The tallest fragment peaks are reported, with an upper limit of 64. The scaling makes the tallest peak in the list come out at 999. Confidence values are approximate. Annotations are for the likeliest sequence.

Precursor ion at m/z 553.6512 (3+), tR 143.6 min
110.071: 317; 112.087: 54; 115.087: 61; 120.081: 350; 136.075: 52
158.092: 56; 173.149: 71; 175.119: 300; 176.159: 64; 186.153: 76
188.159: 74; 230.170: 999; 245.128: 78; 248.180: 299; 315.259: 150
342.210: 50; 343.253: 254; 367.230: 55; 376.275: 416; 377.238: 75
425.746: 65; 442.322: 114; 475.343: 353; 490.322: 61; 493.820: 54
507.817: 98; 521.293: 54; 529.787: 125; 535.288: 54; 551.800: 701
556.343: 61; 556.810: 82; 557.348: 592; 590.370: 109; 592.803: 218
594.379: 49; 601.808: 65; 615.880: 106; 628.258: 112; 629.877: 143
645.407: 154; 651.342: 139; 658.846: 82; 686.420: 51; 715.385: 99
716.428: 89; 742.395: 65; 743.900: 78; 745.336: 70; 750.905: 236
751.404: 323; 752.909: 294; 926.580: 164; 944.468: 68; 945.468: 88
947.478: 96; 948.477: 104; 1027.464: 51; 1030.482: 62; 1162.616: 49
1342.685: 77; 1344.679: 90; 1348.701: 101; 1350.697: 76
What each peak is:
| m/z | ion |
|---|---|
| 120.081 | imm(F) |
| 230.170 | whole tag |
| 315.259 | a(1) |
| 343.253 | b(1) |
| 376.275 | y(1) |
| 442.322 | b(2) |
| 475.343 | y(2) |
| 551.800 | y(7)²⁺ |
| 557.348 | b(3) |
| 590.370 | y(3) |
| 658.846 | y(9)²⁺ |
Shortlist:
1) (tmt)-LVDTFLEDVK(tmt) with a sodium ion in place of a proton (+21.982 Da) (unlocalised)	very likely
Organism: Bos taurus; Measured neutral mass: 1657.932 Da

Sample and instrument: The sample was prepared from Mus musculus. The sample: material: primary lung fibroblasts; tmt channels: control, hypoosmotic, hyperosmotic, low temperature, high temperature (duplicates) mixed in one run. Protein digestion was performed with trypsin. Spectra were recorded on Q Exactive using HCD fragmentation.